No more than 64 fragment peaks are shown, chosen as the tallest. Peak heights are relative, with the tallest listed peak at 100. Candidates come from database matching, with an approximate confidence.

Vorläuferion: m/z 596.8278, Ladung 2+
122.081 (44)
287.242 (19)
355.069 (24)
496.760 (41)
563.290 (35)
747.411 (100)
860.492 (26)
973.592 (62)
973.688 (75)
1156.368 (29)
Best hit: GFQIAIPGFSR (prob. 90%)
Modifications: none | Formula: C56H85N15O14 | Error: +0.8 ppm | Bond coverage: 3 of 10 | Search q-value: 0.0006 | Neutral mass: 1191.641 Da
Marked peaks: y7 at 747.41; y5 at 563.29; y8 at 860.49

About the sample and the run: The origin of the sample is Spironucleus salmonicida. The study looks at the endocytic system of Giardia lamblia and related metamonads, including clathrin heavy chain (CHC) and light chain across lineages. For Spironucleus salmonicida, HA-tagged CHC interactors were identified by native (non-cross-linked) co-immunoprecipitation, with co-IPs from non-transgenic wild-type parasites as controls. Native anti-HA co-immunoprecipitation from wild-type and HA-CHC transgenic S. salmonicida trophozoites without cross-linking; SDS-PAGE, Instant blue staining, in-gel trypsin digestion; label-free LC-MS/MS on Orbitrap Fusion Lumos; Scaffold spectral-count filtering. Sample conditions: extract: native anti-HA co-immunoprecipitation eluate. The protein sample was treated with trypsin for digestion. Mass spectrometer used: Orbitrap Fusion Lumos.